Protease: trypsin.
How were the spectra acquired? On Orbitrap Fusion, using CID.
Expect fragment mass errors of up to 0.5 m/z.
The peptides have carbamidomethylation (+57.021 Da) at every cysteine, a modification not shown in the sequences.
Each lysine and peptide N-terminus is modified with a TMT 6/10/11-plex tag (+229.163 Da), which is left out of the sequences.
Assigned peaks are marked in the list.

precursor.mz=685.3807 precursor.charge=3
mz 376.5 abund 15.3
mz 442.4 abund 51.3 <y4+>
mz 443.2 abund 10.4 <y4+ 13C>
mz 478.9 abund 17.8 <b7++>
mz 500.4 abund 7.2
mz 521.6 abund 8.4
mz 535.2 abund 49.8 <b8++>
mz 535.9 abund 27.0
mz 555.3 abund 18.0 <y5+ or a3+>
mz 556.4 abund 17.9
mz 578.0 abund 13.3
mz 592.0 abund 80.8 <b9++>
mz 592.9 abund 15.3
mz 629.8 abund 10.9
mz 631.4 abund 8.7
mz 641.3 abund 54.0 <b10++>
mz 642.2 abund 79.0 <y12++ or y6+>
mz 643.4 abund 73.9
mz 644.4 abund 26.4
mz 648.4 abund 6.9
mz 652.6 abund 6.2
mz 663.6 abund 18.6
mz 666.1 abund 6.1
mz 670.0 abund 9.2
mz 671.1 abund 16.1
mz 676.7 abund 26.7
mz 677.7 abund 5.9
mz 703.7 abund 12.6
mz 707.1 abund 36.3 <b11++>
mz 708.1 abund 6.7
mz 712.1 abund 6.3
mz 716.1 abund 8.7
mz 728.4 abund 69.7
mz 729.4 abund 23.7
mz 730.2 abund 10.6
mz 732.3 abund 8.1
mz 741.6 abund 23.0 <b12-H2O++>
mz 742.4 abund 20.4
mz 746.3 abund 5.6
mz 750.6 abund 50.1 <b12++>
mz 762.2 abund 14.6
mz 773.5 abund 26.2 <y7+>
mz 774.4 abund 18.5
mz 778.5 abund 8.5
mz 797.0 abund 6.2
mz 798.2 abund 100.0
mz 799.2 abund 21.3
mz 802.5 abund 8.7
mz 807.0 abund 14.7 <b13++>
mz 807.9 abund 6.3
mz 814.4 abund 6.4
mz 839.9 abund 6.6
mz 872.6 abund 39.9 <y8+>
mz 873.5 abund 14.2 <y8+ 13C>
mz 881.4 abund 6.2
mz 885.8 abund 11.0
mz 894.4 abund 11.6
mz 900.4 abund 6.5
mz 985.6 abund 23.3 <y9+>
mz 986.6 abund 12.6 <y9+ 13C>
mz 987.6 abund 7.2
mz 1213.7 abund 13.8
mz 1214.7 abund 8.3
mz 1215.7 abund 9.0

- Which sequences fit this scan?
  EHSSTANIIVMSLPVAR 0.99

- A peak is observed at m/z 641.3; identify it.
  m/z 641.3: b10++, the first 10 residues (EHSSTANIIV), charge 2+.

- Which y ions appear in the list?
  y4, y7, y8 and y9.